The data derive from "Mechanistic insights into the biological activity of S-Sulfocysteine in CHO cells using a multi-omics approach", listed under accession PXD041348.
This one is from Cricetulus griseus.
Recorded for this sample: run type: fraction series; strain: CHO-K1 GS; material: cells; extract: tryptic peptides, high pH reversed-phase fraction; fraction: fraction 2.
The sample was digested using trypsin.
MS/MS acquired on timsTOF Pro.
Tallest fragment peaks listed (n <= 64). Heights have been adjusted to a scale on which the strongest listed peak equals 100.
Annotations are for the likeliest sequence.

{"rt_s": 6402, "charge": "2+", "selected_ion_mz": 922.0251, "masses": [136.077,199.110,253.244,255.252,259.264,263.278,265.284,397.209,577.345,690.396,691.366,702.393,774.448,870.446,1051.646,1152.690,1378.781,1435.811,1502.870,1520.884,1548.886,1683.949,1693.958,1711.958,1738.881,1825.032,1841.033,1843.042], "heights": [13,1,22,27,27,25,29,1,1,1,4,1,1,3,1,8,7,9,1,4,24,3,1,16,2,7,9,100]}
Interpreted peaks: 1843.042 p, 1548.886 b9, 1711.958 b10, 136.077 immonium Y, 1435.811 b8, 1152.690 b5, 1378.781 b7, 691.366 y6, 1051.646 b4, 1693.958 b10-H2O, 397.209 int. PEGL
Leading candidate: (tmtpro)-K(tmtpro)QEGTPEGLYL 99%
Modified residues: a TMTpro tag on the N-terminus and a TMTpro tag on K1; Chemical formula: C71[13C]14H137N15[15N]4O25; Mass error: -1.5 ppm; Share of listed intensity explained: 53%; Organism: Cricetulus griseus